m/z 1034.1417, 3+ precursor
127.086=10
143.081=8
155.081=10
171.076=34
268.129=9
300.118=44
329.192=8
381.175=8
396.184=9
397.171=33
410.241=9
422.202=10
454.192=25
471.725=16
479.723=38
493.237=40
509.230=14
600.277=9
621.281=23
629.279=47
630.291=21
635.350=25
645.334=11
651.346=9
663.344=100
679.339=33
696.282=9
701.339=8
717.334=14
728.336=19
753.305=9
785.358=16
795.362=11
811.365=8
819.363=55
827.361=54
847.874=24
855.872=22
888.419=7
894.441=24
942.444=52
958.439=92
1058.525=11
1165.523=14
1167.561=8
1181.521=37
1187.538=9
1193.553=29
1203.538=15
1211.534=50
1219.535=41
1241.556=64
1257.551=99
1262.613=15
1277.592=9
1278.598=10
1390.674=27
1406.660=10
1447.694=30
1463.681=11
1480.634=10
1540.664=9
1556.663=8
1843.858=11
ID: GLP[Oxidation]GPPGAP[Oxidation]GPQGFQGPP[Oxidation]GEP[Oxidation]GEP[Oxidation]GASGPM[Oxidation]GPR
Match confidence: outside chance, 35%
Close rivals: none close
Measured neutral mass: 3099.403 Da
Fragment ions:
b8 663.344
y13 1257.551
y10 958.439
y17²⁺ 827.361
y13²⁺ 629.279
internal-P[Oxidation]GE 300.118
y25²⁺ 1219.535
internal-P[Oxidation]GPPGA 493.237
y10²⁺ 479.723
internal-P[Oxidation]G 171.076
internal-PP[Oxidation]GE 397.171
b16 1447.694
y13-CH4SO 1193.553
b15 1390.674
a8 635.350
y10-CH4SO 894.441
y18²⁺ 855.872
b14 1262.613
y7 717.334
b8-H2O 645.334
b12 1058.525
b20 1843.858
y17-CH4SO²⁺ 795.362
internal-P[Oxidation]GPPG 422.202
internal-GP-CO 127.086
internal-GP 155.081
internal-P[Oxidation]GP 268.129
internal-P[Oxidation]GPQGF 600.277
internal-P[Oxidation]GPQ 396.184
y25-CH4SO²⁺ 1187.538
y16 1556.663
internal-P[Oxidation]G-CO 143.081
y3 329.192

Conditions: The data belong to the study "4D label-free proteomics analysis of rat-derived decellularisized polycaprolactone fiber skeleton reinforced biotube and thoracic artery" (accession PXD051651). The analysed material came from Rattus norvegicus. Conditions of this sample: material: decellularized polycaprolactone fiber reinforced biotube. Digestion enzyme: trypsin. Spectra were acquired by HCD fragmentation; the instrument was Orbitrap Fusion.